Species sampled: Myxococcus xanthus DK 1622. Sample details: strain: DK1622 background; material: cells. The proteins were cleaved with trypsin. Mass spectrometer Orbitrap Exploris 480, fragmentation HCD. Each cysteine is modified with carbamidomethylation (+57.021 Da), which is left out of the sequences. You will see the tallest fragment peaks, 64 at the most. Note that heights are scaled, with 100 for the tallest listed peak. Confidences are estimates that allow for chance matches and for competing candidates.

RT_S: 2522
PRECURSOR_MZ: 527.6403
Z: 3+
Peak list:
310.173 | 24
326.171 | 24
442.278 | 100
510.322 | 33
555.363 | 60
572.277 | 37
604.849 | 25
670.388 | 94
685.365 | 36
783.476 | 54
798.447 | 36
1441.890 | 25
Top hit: LM[+15.9949]PDVLLLDLGLPR, probability 0.90
Mass error: -1.1 ppm
Matched intensity: 76%
Bonds covered: 6 of 13
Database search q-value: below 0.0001
Source protein: DNA-binding response regulator, LuxR family (MXAN_4072, Q1D523)
Location: 61-74
Residues the ladder does not order: L1-V5, G11-R14
Peak identities:
m/z 442.278: y4
m/z 555.363: y5
m/z 670.388: y6
m/z 783.476: y7
m/z 572.277: b5
m/z 685.365: b6
m/z 798.447: b7